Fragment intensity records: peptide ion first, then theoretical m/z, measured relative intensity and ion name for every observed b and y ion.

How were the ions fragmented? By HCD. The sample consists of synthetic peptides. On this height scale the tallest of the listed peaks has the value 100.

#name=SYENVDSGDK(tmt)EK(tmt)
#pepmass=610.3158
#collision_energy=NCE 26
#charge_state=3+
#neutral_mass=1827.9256
> 251.103[18] = b2
> 380.145[8] = b3
> 431.792[8] = y3²⁺
> 489.305[4] = y4²⁺
> 494.188[10] = b4
> 517.816[16] = y5²⁺
> 561.332[27] = y6²⁺
> 593.257[7] = b5
> 618.845[100] = y7²⁺
> 668.380[25] = y8²⁺
> 725.401[38] = y9²⁺
> 789.922[40] = y10²⁺
END

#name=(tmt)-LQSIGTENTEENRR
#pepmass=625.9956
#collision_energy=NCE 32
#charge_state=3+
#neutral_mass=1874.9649
> 166.114[6] = y2²⁺
> 175.119[57] = y1
> 223.135[89] = y3²⁺
> 287.656[57] = y4²⁺
> 331.220[2] = y2
> 343.254[38] = b1
> 352.178[8] = y5²⁺
> 402.702[14] = y6²⁺
> 445.263[8] = y3
> 459.723[100] = y7²⁺
> 471.313[35] = b2
> 524.244[8] = y8²⁺
> 558.345[76] = b3
> 574.306[10] = y4
> 574.768[9] = y9²⁺
> 603.279[21] = y10²⁺
> 659.821[12] = y11²⁺
> 671.429[54] = b4
> 703.348[33] = y5
> 728.450[45] = b5
> 767.366[49] = y13²⁺
> 804.396[6] = y6
> 829.498[24] = b6
> 851.434[48] = b13²⁺
> 918.439[7] = y7
> 958.541[38] = b7
> 1047.481[3] = y8
> 1072.584[9] = b8
> 1173.631[2] = b9
> 1205.551[3] = y10
> 1302.674[9] = b10
> 1431.716[9] = b11
END

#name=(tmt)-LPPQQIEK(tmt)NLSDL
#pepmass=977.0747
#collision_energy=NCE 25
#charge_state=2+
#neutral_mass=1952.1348
> 343.254[64] = b1
> 440.307[4] = b2
> 665.418[2] = b4
> 696.934[3] = b8²⁺
> 753.956[3] = b9²⁺
> 757.425[2] = y11²⁺
> 793.477[1] = b5
> 805.951[100] = y12²⁺
> 810.498[7] = b10²⁺
> 854.014[3] = b11²⁺
> 911.527[24] = b12²⁺
> 918.546[3] = y6
> 1035.604[2] = b7
> 1047.588[2] = y7
> 1160.672[2] = y8
> 1513.842[2] = y11
> 1610.895[14] = y12
END

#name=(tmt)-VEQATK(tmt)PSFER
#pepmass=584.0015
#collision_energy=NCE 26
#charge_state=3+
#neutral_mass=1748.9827
> 175.119[68] = y1
> 304.162[2] = y2
> 329.239[15] = b1
> 451.230[2] = y3
> 458.281[19] = b2
> 496.790[5] = y6²⁺
> 547.314[5] = y7²⁺
> 558.345[100] = b6²⁺
> 582.832[9] = y8²⁺
> 586.340[7] = b3
> 635.315[23] = y5
> 646.862[23] = y9²⁺
> 650.387[7] = b8²⁺
> 657.377[5] = b4
> 711.383[29] = y10²⁺
> 723.922[11] = b9²⁺
> 758.425[2] = b5
> 788.443[86] = b10²⁺
END

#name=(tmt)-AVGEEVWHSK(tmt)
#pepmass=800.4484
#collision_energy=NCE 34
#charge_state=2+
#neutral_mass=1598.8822
> 301.207[92] = b1
> 376.276[66] = y1
> 400.276[62] = b2
> 457.297[18] = b3
> 463.308[100] = y2
> 586.340[36] = b4
> 600.367[96] = y3
> 650.348[11] = y9²⁺
> 715.382[71] = b5
> 786.446[85] = y4
> 814.451[92] = b6
> 885.514[27] = y5
> 1000.530[63] = b7
> 1014.557[21] = y6
> 1137.589[28] = b8
> 1200.621[29] = y8
> 1224.621[15] = b9
> 1299.689[23] = y9
END

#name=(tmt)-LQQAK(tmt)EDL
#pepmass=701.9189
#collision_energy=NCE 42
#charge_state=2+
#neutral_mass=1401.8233
> 132.102[1] = y1
> 247.129[1] = y2
> 343.254[100] = b1
> 471.313[70] = b2
> 514.337[10] = b5²⁺
> 578.858[10] = b6²⁺
> 599.371[49] = b3
> 636.372[35] = b7²⁺
> 670.409[29] = b4
> 733.429[18] = y4
> 804.466[19] = y5
> 932.525[9] = y6
> 1060.584[13] = y7
END

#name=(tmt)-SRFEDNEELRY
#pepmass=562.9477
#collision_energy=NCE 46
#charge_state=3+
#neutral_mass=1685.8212
> 182.081[9] = y1
> 237.155[31] = b2²⁺
> 317.202[19] = b1
> 338.182[16] = y2
> 375.211[23] = b4²⁺
> 432.724[100] = b5²⁺
> 451.266[40] = y3
> 473.303[4] = b2
> 489.746[52] = b6²⁺
> 554.267[44] = b7²⁺
> 580.309[16] = y4
> 618.788[18] = b8²⁺
> 675.330[3] = b9²⁺
> 709.352[16] = y5
> 749.414[6] = b4
> 823.394[25] = y6
> 864.441[19] = b5
> 938.421[13] = y7
> 978.484[7] = b6
> 1067.464[7] = y8
> 1107.527[7] = b7
> 1214.532[4] = y9
END

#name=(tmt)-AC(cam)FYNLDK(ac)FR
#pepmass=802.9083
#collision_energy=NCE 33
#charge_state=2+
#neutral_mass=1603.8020
> 175.119[37] = y1
> 301.207[30] = b1
> 322.187[6] = y2
> 461.238[24] = b2
> 492.293[100] = y3
> 607.320[9] = y4
> 608.306[22] = b3
> 720.404[8] = y5
> 771.370[11] = b4
> 834.447[12] = y6
> 885.413[22] = b5
> 997.510[13] = y7
> 998.497[17] = b6
> 1113.524[53] = b7
> 1144.579[15] = y8
> 1283.629[13] = b8
> 1304.609[23] = y9
> 1430.698[10] = b9
END

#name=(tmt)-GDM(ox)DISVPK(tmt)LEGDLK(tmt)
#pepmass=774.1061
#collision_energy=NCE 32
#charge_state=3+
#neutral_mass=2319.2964
> 287.192[4] = b1
> 376.276[16] = y1
> 402.219[30] = b2
> 489.360[67] = y2
> 549.254[3] = b3
> 604.387[2] = y3
> 661.408[25] = y4
> 664.281[26] = b4
> 679.426[100] = y8²⁺
> 709.392[11] = b9²⁺
> 728.961[14] = y9²⁺
> 765.934[15] = b10²⁺
> 772.477[17] = y10²⁺
> 777.365[6] = b5
> 790.451[13] = y5
> 829.019[49] = y11²⁺
> 830.455[14] = b11²⁺
> 864.397[9] = b6
> 886.532[7] = y12²⁺
> 903.535[10] = y6
> 916.479[28] = b13²⁺
> 960.050[8] = y13²⁺
> 963.465[14] = b7
> 973.021[3] = b14²⁺
> 1357.846[7] = y8
END

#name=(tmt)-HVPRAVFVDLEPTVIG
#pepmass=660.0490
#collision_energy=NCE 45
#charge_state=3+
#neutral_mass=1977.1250
> 189.123[11] = y2
> 360.229[3] = b4²⁺
> 367.229[13] = b1
> 395.748[1] = b5²⁺
> 445.282[4] = b6²⁺
> 466.298[13] = b2
> 518.816[9] = b7²⁺
> 568.351[5] = b8²⁺
> 625.864[100] = b9²⁺
> 682.406[12] = b10²⁺
> 746.927[15] = b11²⁺
> 795.454[1] = b12²⁺
> 889.557[1] = b6
> 1036.625[2] = b7
> 1135.694[1] = b8
> 1250.721[15] = b9
> 1363.805[1] = b10
> 1492.847[3] = b11
END